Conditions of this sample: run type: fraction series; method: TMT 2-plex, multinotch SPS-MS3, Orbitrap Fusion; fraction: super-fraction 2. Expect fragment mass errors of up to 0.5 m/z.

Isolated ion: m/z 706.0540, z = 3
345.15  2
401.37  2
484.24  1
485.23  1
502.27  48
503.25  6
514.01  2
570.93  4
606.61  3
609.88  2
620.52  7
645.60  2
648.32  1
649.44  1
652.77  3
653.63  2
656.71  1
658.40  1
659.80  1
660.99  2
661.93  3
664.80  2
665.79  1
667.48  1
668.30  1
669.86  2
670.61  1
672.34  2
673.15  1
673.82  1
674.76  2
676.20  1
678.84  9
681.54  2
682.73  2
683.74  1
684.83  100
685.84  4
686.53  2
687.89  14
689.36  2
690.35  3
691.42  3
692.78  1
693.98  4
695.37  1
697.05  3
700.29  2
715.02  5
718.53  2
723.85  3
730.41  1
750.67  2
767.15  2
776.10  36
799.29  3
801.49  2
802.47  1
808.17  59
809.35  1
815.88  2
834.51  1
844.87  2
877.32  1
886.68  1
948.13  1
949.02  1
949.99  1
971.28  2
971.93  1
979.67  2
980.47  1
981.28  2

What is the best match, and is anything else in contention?
#1 (tmt)-DVK(tmt)PQNVM(ox)IDPTER [secure, 99%]

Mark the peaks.
502.27 → y4
609.88 → y10^2+
801.49 → b3
570.93 → b6^2+
620.52 → b7^2+
693.98 → b8^2+
750.67 → b9^2+
808.17 → b10^2+
684.83 → b8-H2O^2+
503.25 → y4 iso1
802.47 → b3 iso1

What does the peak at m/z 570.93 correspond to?
m/z 570.93 is b6^2+: the first 6 residues (DVKPQN), charge 2+.

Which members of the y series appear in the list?
y4 and y10.

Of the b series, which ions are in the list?
b3, b6, b7, b8, b9 and b10.